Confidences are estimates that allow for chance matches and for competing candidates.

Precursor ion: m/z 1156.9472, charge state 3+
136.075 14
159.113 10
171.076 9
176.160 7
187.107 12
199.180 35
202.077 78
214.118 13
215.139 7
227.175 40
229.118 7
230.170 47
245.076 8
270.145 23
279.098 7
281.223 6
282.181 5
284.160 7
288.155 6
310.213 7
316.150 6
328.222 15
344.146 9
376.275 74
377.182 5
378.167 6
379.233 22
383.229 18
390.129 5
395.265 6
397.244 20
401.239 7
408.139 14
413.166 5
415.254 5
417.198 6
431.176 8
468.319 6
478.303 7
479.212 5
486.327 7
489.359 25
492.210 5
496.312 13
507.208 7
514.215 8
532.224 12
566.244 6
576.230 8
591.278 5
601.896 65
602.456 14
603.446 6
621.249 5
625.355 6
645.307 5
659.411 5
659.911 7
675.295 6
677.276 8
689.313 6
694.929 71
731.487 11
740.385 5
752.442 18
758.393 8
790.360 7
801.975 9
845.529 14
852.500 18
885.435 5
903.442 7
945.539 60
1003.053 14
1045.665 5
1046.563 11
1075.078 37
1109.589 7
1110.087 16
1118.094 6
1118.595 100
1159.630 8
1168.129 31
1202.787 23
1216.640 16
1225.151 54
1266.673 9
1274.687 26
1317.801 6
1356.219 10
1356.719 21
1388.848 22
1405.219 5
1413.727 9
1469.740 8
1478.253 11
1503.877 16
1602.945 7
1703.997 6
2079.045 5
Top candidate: LLTSVEDYVNVSGSDWTVDADK[TMT6plex]NELIK[TMT6plex]
Est. probability: 0.99
Modified residues: a TMT 6/10/11-plex tag on K22 and a TMT 6/10/11-plex tag on K27 | Error: +3.5 ppm | Intensity explained: 79% | Protein match: DNA-directed RNA polymerase subunit beta (rpoB, A0A411DI75) | Residues: 972-998 | Measured neutral mass: 3467.820 Da
Fragment assignments: 376.275 = y1, 489.359 = y2, 731.487 = y4, 845.529 = y5, 1202.787 = y6, 601.896 = y6²⁺, 1317.801 = y7, 659.411 = y7²⁺, 1388.848 = y8, 694.929 = y8²⁺, 1503.877 = y9, 752.442 = y9²⁺, 1602.945 = y10, 801.975 = y10²⁺, 1703.997 = y11, 852.500 = y11²⁺, 945.539 = y12²⁺, 1003.053 = y13²⁺, 1046.563 = y14²⁺, 1075.078 = y15²⁺, 1118.595 = y16²⁺, 1168.129 = y17²⁺, 1225.151 = y18²⁺, 1274.687 = y19²⁺, 1356.219 = y20²⁺, 1413.727 = y21²⁺, 1478.253 = y22²⁺, 227.175 = b2, 328.222 = b3, 415.254 = b4, 758.393 = b7, 1109.589 = y16-H2O²⁺, 1110.087 = y16-NH3²⁺, 1216.640 = y18-NH3²⁺, 1405.219 = y21-NH3²⁺, 1469.740 = y22-NH3²⁺, 310.213 = b3-H2O, 397.244 = b4-H2O, 496.312 = b5-H2O, 625.355 = b6-H2O, 740.385 = b7-H2O, 903.442 = b8-H2O, 199.180 = a2, 159.113 = SV-CO internal, 187.107 = SV internal, 214.118 = VN internal, 215.139 = LT internal, 229.118 = VE internal, 245.076 = ED internal, 270.145 = TSV-H2O internal, 279.098 = DY internal, 288.155 = TSV internal, 316.150 = SVE internal, 344.146 = VED internal, 377.182 = YVN internal, 378.167 = DYV internal, 390.129 = EDY-H2O internal, 401.239 = LTSV internal, 408.139 = EDY internal, 417.198 = TSVE internal, 431.176 = SVED internal, 492.210 = DYVN internal, 507.208 = VEDY internal, 136.075 = imm. Y, 230.170 = tag ion, 659.911 = y7²⁺ iso1, 1356.719 = y20²⁺ iso1

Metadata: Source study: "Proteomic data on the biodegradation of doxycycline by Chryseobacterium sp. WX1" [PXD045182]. Derived from Chryseobacterium sp. P567. Sample conditions: strain: WX1; material: cells; time: 24 h; medium: doxycycline degradation medium. Digestion protease: trypsin. Data were collected with HCD fragmentation on Orbitrap Exploris 480.